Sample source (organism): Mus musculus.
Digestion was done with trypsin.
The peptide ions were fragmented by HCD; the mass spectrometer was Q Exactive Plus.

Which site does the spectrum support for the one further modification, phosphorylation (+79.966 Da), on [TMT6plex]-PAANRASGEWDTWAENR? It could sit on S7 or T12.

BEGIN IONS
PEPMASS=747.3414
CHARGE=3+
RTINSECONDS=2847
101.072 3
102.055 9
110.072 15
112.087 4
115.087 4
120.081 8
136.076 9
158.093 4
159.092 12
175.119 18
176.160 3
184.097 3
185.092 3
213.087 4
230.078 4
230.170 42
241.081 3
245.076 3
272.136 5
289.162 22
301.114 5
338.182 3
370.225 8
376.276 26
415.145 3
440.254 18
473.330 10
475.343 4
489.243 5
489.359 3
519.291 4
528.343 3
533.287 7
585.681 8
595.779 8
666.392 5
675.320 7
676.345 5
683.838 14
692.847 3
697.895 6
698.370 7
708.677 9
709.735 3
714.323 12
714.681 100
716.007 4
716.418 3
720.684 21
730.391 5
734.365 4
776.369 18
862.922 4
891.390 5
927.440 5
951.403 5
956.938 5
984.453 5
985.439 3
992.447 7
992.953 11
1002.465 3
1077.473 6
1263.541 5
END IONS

Agreement with y6 at 776.369, y8 at 1077.473 and y10 at 1263.541 is found for S7 but not for T12. Site = S7; peptide = [TMT6plex]-PAANRAS[Phospho]GEWDTWAENR.

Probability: 99%
Fragment assignments:
175.119,y1
289.162,y2
489.243,y4
675.320,y5
776.369,y6
891.390,y7
1077.473,y8
1263.541,y10
370.225,b5^2+
158.093,y1-NH3
272.136,y2-NH3
440.254,b7-H3PO4^2+
533.287,b9-H3PO4^2+
683.838,b11-H3PO4^2+
734.365,b12-H3PO4^2+
862.922,b14-H3PO4^2+
927.440,b15-H3PO4^2+
714.681,precursor-H3PO4^3+
102.055,immonium E
112.087,immonium R-NH3
159.092,immonium W
230.170,whole tag